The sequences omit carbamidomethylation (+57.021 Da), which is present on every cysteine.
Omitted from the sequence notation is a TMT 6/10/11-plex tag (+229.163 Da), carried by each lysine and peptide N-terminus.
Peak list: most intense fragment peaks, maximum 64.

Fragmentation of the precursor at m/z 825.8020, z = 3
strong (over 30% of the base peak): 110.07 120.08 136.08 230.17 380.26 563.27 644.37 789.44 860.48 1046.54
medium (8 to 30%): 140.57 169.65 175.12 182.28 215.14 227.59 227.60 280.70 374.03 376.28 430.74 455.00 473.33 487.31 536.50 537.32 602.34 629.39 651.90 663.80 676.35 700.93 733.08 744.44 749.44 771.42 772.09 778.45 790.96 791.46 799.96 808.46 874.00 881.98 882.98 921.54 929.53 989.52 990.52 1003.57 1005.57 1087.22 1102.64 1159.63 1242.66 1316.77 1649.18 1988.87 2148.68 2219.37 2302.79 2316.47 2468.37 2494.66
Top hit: MSDILAEGITIVEDINKR, probability 0.99
Molecular formula: C102[13C]8H189N25[15N]2O34S
Monoisotopic mass: 2474.3820 Da
Mass error: +0.9 ppm
Bonds covered: 11 of 17
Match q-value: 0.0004
Precursor neutral mass: 2474.384 Da
Order not fixed by the main ion series: M1-D3, T10-I11, E13-D14, I15-K17
Annotated peaks:
* 175.12 = y1
* 230.17 = cleaved tag
* 380.26 = y4++
* 563.27 = b3
* 629.39 = y3-NH3
* 676.35 = b4
* 771.42 = b5-H2O
* 789.44 = b5
* 799.96 = y12-NH3++
* 808.46 = y12++
* 860.48 = b6
* 989.52 = b7
* 990.52 = b7 13C
* 1003.57 = y6
* 1005.57 = y16-H2O++
* 1046.54 = b8
* 1102.64 = y7
* 1159.63 = b9
* 1242.66 = b10-H2O
* 1316.77 = y9

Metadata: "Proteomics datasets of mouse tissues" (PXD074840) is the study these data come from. The sample derives from Mus musculus. Sample details: strain: C57BL/6N; sex: male and female mixed in TMT set. Proteins were cut into peptides with trypsin. Note that the data were acquired on Orbitrap Exploris 240 with HCD fragmentation.